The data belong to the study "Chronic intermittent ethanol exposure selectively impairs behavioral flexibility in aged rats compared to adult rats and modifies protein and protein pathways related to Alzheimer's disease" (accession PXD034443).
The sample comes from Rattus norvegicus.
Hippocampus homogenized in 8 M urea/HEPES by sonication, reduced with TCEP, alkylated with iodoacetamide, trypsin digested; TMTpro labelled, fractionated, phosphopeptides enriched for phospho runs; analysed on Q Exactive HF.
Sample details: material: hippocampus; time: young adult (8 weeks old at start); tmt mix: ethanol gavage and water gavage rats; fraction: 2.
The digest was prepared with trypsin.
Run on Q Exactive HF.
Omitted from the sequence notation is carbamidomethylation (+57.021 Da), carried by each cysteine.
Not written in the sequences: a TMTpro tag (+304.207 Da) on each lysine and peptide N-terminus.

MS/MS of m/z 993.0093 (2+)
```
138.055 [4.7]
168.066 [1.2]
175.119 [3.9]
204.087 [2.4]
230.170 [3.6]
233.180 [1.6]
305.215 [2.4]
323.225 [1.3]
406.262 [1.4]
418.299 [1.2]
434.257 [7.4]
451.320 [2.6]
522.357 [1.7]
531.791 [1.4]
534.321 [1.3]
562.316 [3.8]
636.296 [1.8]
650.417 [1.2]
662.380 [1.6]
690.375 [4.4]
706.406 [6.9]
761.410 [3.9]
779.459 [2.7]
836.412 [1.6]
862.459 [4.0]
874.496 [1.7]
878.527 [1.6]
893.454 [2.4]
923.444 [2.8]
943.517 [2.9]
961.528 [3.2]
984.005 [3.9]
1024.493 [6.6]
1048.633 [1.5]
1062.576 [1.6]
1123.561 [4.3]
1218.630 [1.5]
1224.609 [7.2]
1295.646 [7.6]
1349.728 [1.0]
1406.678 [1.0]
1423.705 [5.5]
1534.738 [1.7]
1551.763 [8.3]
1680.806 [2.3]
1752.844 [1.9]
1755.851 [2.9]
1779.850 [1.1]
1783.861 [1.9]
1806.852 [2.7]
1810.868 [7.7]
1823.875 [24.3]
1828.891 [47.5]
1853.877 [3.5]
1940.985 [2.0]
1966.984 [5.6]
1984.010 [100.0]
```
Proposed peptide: EQQATVTSSIMQAMR
Estimated confidence: 99%
PTMs: only the fixed ones | Error: -0.1 ppm | Cleavages seen: 10 of 14 | Protein match: Enhancer of mRNA-decapping protein 4 (Edc4, Q3ZAV8) | Observed mass: 1984.004 Da
Fragment matches:
ion	m/z
y1 +R	175.12
y5	636.30
y7 +SI	836.41
y8 +S	923.44
y9 +T	1024.49
y10 +V	1123.56
y11 +T	1224.61
y12 +A	1295.65
y13 +Q	1423.71
y14 +Q	1551.76
b1 +E	434.26
b2 +Q	562.32
b3 +Q	690.38
b4 +A	761.41
b5 +T	862.46
b6 +V	961.53
b7 +T	1062.58
b10 +SSI	1349.73
y13-NH3	1406.68
y14-NH3	1534.74
b6-H2O	943.52
b9-H2O	1218.63
a1	406.26
a2	534.32
a3	662.38
prec-H2O++	984.01
cleaved tag	305.22